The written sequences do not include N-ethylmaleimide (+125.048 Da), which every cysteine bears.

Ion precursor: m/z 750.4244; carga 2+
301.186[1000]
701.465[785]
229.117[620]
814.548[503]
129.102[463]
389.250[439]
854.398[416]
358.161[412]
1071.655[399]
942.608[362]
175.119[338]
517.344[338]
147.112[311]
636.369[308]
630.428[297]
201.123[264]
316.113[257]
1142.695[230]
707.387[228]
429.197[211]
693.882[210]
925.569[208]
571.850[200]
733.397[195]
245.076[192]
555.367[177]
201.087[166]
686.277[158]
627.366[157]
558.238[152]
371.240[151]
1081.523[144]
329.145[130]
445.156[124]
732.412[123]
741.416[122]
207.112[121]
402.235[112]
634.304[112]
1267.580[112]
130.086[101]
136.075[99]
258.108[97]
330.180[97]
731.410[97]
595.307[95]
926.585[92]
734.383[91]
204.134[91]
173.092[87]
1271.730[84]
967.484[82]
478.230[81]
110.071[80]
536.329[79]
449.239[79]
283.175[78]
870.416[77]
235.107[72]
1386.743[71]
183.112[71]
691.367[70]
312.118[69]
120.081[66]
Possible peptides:
1. LDEAEQLALKGGKK (50%)
2. LDEAEQIALKGGKK (50%)
Fragment annotation, taking the likeliest candidate: 129.10 (y1-H2O), 130.09 (y1-NH3), 147.11 (y1), 173.09 (int EA-CO), 201.09 (int EA), 201.12 (a2), 229.12 (b2), 245.08 (int DE), 258.11 (int EQ), 316.11 (int DEA), 329.15 (int AEQ), 358.16 (b3), 371.24 (y4-H2O), 389.25 (y4), 429.20 (b4), 445.16 (int DEAE), 517.34 (y5), 536.33 (y10(2+)), 558.24 (b5), 571.85 (y11(2+)), 627.37 (y12-H2O(2+)), 630.43 (y6), 636.37 (y12(2+)), 693.88 (y13(2+)), 701.47 (y7), 741.42 (precursor-H2O(2+)), 814.55 (y8), 870.42 (b8), 942.61 (y9), 1071.66 (y10), 1142.70 (y11), 1271.73 (y12), 1386.74 (y13)

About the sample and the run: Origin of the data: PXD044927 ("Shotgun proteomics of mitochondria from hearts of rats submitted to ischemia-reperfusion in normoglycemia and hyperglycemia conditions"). Material from Rattus norvegicus was analysed. Experimental condition: material: cardiac mitochondria; treatment: ex vivo ischemia-reperfusion; medium: hyperglycemic Krebs-Henseleit buffer. The enzyme used for digestion was trypsin. Spectra were acquired on Q Exactive HF.